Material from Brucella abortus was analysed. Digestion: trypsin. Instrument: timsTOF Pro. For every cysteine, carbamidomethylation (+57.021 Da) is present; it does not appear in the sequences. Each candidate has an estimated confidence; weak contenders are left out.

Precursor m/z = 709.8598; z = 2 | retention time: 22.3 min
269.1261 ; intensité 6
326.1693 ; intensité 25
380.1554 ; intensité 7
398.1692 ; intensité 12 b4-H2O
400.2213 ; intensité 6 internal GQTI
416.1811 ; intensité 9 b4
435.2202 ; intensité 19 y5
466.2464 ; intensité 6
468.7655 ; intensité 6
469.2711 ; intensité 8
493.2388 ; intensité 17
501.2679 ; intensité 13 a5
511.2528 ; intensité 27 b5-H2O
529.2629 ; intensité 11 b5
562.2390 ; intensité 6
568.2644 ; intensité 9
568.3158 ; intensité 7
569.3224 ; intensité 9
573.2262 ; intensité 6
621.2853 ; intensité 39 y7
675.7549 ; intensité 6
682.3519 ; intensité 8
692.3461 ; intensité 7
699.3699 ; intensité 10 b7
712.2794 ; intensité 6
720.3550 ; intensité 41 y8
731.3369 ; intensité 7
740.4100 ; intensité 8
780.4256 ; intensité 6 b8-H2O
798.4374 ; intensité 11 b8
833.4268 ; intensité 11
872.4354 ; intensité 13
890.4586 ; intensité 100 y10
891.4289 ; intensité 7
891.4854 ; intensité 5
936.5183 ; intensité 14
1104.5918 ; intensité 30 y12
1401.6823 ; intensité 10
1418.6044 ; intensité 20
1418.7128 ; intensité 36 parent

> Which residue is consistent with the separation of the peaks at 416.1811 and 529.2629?
Measured gap 113.0818 versus residue mass 113.0841: a match to leucine or isoleucine (L/I).

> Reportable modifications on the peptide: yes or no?
No modification to report.

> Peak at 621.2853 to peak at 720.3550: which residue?
The gap is 99.0697, which matches valine (V), residue mass 99.0684.

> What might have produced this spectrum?
EGQTIGIVGESGSGK, probability 0.99

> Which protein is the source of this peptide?
Nickel import system ATP-binding protein NikD (BruAb2_0688, Q577T9), residues 309 to 323.